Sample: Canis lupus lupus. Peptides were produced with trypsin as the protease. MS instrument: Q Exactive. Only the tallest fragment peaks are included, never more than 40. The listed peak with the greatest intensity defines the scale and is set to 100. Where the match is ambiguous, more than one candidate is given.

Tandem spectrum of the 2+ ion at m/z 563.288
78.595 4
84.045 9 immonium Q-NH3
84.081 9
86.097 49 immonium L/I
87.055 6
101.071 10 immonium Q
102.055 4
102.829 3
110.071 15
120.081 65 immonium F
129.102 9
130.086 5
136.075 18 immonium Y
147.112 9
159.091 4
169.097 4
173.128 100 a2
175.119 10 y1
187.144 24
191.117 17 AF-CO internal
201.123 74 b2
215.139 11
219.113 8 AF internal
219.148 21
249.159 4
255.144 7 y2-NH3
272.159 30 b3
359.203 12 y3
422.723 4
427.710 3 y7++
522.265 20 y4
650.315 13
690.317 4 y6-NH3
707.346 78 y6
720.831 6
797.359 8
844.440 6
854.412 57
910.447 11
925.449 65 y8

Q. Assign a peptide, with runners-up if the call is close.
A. SLAFGQYSPR
P(correct): 0.99

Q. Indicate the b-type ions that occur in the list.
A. b2 and b3.